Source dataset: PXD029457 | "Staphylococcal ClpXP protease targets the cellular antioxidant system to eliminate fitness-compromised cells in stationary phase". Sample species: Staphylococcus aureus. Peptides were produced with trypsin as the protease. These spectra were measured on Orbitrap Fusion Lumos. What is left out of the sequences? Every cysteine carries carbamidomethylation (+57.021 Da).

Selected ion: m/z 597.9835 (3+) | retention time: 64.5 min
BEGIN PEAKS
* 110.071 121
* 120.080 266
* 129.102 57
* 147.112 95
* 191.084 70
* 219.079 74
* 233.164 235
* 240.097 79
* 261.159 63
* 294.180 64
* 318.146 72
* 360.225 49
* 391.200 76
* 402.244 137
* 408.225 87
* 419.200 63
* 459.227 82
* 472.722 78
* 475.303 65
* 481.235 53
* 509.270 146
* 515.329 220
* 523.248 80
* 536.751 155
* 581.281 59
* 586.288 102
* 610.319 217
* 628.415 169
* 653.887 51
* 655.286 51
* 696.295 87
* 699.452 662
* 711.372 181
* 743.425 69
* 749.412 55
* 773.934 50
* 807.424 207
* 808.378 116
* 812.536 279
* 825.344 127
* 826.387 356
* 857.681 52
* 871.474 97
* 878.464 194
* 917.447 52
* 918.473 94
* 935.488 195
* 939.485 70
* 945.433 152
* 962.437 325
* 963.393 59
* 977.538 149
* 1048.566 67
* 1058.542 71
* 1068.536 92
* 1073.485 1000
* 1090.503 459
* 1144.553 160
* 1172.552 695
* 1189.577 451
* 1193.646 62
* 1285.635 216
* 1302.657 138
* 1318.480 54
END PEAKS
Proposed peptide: QQDNLDEHIAIIGIGR (prob. 99%)
Modified residues: none
Error: +0.6 ppm
Matched intensity: 21%
Cleavages seen: 8 of 15
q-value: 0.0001
Termini: one end was not made by the enzyme
Order not shown by the fragments: Q1-N4, D6-E7, G13-R16
Interpreted peaks: y4 402.244, y5 515.329, y6 628.415, y7 699.452, y8 812.536, y9++ 475.303, y11 1193.646, y12++ 653.887, b2-NH3 240.097, b6-H2O 696.295, b7-H2O 825.344, b8-NH3 963.393, Imm-H 110.071